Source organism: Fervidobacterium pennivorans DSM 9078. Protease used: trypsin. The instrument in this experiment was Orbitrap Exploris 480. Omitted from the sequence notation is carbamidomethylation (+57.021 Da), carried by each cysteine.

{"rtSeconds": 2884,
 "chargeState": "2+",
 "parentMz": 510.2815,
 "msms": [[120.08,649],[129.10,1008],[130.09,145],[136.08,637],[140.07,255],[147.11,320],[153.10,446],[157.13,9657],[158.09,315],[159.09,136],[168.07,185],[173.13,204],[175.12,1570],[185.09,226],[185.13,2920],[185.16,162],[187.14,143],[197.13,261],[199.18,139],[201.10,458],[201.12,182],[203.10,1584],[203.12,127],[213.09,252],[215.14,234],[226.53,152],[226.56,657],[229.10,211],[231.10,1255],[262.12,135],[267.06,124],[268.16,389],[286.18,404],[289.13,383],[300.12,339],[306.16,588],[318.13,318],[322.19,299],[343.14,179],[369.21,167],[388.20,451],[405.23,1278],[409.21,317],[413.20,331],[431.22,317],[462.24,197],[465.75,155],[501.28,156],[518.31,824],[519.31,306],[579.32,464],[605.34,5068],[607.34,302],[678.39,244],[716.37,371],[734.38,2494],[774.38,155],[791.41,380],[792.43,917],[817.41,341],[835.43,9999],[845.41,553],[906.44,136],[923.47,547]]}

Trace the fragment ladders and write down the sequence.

The precursor appears at m/z 510.2815 with charge 2+; its neutral mass is 1018.548 Da.

The y ions, taken from the C-terminus, build up from water plus a proton (19.018):
y1 175.12: +156.10 = R
y2 306.16: +131.04 = M
y3 405.23: +99.07 = V
y4 518.31: +113.08 = L/I
y5 605.34: +87.03 = S
y6 734.38: +129.04 = E
y7 835.43: +101.05 = T
Intact peptide (MH+) less the final y ion: 184.13 = a mass that would fit A + L/I

Reading the b ions from the N-terminus, with a proton (1.007) as the start:
b2 185.13: +184.12 = a mass that would fit A + L/I
b3 286.18: +101.05 = T

So far the sequence reads <184.12>TESLVMR, with masses in place of the unread parts. I and L are not distinguished.

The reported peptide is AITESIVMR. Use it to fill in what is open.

184.12 = AI (calculated 184.121)
Total: 1018.548 Da calculated, 1018.548 Da from the precursor.

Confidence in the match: 0.99
Assigned peaks: 175.12 [y1] | 306.16 [y2] | 405.23 [y3] | 518.31 [y4] | 605.34 [y5] | 734.38 [y6] | 835.43 [y7] | 185.13 [b2] | 286.18 [b3] | 158.09 [y1-NH3] | 289.13 [y2-NH3] | 388.20 [y3-NH3] | 716.37 [y6-H2O] | 409.21 [y7-H2O^2+] | 465.75 [y8-H2O^2+] | 268.16 [b3-H2O] | 157.13 [a2] | 501.28 [precursor-H2O^2+] | 173.13 [int(SI-CO)] | 187.14 [int(IT-CO)] | 197.13 [int(IT-H2O)] | 201.12 [int(SI)] | 203.10 [int(TE-CO)] | 213.09 [int(TE-H2O)] | 215.14 [int(IT)] | 231.10 [int(TE)] | 300.12 [int(TES-H2O)] | 318.13 [int(TES)]